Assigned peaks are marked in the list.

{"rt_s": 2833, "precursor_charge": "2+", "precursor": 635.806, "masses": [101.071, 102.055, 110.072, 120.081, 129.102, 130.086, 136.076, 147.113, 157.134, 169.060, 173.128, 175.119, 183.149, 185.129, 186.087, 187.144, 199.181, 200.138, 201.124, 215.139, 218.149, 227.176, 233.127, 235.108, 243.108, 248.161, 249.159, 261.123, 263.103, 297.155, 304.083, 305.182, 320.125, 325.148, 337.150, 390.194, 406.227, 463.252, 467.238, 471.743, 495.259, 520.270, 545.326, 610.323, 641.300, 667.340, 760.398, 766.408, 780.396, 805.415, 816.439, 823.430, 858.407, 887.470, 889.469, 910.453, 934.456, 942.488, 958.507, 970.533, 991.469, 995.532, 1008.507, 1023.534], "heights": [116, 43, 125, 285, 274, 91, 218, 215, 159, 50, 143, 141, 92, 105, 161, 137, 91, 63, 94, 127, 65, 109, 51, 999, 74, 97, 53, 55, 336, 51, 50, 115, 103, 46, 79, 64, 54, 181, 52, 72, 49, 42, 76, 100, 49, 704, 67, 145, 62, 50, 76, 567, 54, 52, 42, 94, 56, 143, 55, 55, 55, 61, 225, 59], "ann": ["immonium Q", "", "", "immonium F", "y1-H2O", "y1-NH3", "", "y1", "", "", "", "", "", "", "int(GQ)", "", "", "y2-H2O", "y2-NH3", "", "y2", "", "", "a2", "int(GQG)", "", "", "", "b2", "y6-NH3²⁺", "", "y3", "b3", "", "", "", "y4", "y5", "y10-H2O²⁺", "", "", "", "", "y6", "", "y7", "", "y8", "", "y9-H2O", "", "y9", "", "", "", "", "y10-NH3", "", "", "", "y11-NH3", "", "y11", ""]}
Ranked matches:
1) DFGQGVGFGTSAK	99%
Mods: none
Formula: C56H83N15O19
Monoisotopic mass: 1269.5990 Da
Bond coverage: 11 of 12
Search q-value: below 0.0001
Measured neutral mass: 1269.597 Da

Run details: Organism of origin: Maribacter sp. MAR_2009_72. The sample: strain: MAR_2009_72 (DSM 29384); material: cells; medium: HaHa_100V with 0.3 g/L casamino acids; treatment: galactose; dose: 2 g/L; time: harvest at OD600 0.25. The proteins were cleaved with trypsin. Instrument: Q Exactive HF (fragmentation by HCD).